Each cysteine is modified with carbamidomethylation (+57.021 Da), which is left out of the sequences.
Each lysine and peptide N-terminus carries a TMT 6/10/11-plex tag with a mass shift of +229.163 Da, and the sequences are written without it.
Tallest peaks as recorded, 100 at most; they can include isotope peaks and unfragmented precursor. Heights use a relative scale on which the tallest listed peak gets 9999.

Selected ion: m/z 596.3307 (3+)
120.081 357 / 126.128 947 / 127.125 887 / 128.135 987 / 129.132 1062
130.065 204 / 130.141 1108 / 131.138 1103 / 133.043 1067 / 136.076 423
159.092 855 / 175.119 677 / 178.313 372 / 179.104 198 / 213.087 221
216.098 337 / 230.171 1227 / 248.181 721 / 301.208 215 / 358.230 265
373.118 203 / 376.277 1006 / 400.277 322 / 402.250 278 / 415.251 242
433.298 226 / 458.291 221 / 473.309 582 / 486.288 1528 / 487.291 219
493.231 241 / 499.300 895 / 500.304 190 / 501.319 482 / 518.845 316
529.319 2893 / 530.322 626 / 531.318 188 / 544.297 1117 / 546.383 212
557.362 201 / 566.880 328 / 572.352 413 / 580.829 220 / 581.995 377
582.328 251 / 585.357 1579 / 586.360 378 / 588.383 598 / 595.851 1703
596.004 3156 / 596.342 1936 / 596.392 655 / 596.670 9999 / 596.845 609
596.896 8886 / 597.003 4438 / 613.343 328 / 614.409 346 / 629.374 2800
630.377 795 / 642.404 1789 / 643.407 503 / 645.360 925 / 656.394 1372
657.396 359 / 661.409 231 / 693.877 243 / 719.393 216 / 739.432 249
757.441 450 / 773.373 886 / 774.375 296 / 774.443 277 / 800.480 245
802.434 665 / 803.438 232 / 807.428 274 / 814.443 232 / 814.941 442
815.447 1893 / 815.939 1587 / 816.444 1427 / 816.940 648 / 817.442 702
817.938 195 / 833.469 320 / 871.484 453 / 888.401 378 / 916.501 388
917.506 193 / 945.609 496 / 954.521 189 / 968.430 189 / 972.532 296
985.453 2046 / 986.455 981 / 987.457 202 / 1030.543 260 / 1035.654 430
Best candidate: ANAVATNTWGAVNLR
Reliability: confident
Formula: C75[13C]4H128N23[15N]O23
Monoisotopic mass: 1785.9689 Da
Precursor mass error: +0.8 ppm
Backbone bonds with an ion: 13 of 14
Neutral mass: 1785.970 Da
Ion assignments:
175.119,y1
402.250,y3
501.319,y4
572.352,y5
629.374,y6
815.447,y7
916.501,y8
1030.543,y9
301.208,b1
415.251,b2
486.288,b3
585.357,b4
656.394,b5
757.441,b6
871.484,b7
972.532,b8
739.432,b6-H2O
954.521,b8-H2O
458.291,a3
557.362,a4
159.092,Imm-W
230.171,tag ion
126.128,reporter
127.125,reporter
128.135,reporter
129.132,reporter
130.141,reporter
131.138,reporter
487.291,b3 iso1
586.360,b4 iso1
630.377,y6 iso1
657.396,b5 iso1
816.444,y7 iso1
817.442,y7 iso2
917.506,y8 iso1
Looks chimeric with: GIEICPDCNPLNR, charge 3, m/z 596.30; its peaks: b2 400.277, y4 499.300, b3 529.319, y5 613.343, b4 642.404, y6 773.373, b5 802.434, y7 888.401, y8 985.453

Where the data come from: The analysed material came from Arabidopsis thaliana. Sample conditions: strain: Col-4; material: seedlings; genotype: wild type; medium: half-strength Murashige and Skoog, 1% sucrose, agar; fraction: 5. The protease used was trypsin. Acquisition: HCD on Orbitrap Fusion Lumos.